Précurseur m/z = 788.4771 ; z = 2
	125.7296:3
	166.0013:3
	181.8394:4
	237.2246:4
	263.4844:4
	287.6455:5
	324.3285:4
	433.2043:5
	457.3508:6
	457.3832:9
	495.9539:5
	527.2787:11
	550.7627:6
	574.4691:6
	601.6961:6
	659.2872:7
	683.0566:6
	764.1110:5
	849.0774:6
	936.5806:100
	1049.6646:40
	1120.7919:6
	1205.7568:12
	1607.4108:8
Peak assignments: 936.5806: y8, 1049.6646: y9, 1205.7568: y11, 527.2787: b6
Assignment: AVEAGVIPPLVELLR [60%]

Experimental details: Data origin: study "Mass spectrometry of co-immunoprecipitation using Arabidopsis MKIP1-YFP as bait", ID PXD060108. The sample material stems from Arabidopsis thaliana. Co-immunoprecipitation with anti-YFP beads coupled to shotgun proteomics was used to identify proteins bound to the plastid protein MKIP1 in Arabidopsis lines expressing MKIP1-YFP, with untransformed wild-type (Col-0) plants as controls. Three independent experiments with multiple replicate plants were analysed separately. The sample: strain: Col-0; extract: anti-YFP co-immunoprecipitate. The peptides come from proteins digested with trypsin. Run on Q Exactive. The software merged each recognised isotope cluster into one peak at charge 1.